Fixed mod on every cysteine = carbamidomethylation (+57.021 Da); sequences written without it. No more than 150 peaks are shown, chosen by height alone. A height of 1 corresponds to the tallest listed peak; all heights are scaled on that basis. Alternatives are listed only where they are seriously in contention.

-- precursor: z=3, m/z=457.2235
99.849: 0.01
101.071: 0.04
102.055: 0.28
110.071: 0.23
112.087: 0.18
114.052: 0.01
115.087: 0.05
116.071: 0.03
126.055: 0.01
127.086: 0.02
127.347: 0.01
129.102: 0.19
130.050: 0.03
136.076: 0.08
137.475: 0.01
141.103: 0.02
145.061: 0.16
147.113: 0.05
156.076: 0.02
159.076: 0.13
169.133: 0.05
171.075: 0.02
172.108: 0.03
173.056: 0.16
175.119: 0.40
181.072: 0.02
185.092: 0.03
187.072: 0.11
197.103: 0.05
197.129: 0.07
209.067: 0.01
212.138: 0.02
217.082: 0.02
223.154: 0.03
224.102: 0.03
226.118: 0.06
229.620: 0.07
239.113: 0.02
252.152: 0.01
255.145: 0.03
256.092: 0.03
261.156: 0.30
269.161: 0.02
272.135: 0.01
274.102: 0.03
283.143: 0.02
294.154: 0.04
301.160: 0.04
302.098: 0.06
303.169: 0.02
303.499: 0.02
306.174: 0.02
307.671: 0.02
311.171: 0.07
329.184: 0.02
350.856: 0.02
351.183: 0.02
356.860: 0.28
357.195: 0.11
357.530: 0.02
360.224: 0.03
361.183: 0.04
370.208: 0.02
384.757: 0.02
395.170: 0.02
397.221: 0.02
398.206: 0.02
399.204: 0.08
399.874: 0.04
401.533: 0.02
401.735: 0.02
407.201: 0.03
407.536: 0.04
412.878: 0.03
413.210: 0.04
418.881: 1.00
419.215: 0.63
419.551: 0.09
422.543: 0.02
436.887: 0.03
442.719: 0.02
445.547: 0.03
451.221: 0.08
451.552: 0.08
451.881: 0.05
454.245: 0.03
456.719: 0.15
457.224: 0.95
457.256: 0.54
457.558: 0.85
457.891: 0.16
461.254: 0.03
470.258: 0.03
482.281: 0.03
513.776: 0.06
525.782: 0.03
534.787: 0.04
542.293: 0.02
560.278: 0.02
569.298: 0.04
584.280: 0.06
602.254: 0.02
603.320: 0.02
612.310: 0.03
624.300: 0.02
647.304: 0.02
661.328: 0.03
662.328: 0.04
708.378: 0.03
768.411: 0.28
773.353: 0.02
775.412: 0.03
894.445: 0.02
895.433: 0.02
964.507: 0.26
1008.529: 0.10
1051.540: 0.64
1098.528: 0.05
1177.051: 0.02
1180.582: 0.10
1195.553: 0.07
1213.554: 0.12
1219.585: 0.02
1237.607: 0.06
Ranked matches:
1) DGESGRPGRPGER - 0.95
Modifications: none
Elemental formula: C53H88N22O21
Backbone bonds with an ion: 8 of 12
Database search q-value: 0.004
Protein: Collagen type III alpha 1 chain (COL3A1, A0A8C0MYN9)
Protein's organism: Canis lupus
Stretches of unproven order: S4-R6, P7-G8, G11-E12
Fragment matches:
175.119 y1
361.183 y3
229.620 y4++
307.671 y5++
768.411 y7
534.787 y10++
356.860 y10+++
399.874 y11+++
418.881 y12+++
173.056 b2
302.098 b3
602.254 b6
1195.553 b12
454.245 y8-NH3++
964.507 y9-NH3
1051.540 y10-NH3
525.782 y10-H2O++
1180.582 y11-NH3
1237.607 y12-NH3
145.061 a2
274.102 a3
451.221 precursor-H2O+++
451.552 precursor-NH3+++
457.224 precursor+++
301.160 int(SGR)
102.055 Imm-E
112.087 Imm-R-NH3
357.195 y10+++ M+1
357.530 y10+++ M+2
419.215 y12+++ M+1
419.551 y12+++ M+2
457.558 precursor+++ M+1
457.891 precursor+++ M+2

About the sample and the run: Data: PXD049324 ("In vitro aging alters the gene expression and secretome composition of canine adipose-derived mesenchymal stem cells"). The sample is from Canis lupus familiaris. The sample: strain: adipose-derived mesenchymal stem cells; material: secretome (conditioned culture medium); health: healthy donor; medium: serum-free DMEM low glucose, 48 h; extract: TCA/deoxycholate protein precipitation, trypsin digest. Peptides were generated by digestion with trypsin. For these measurements the instrument was Q Exactive Plus.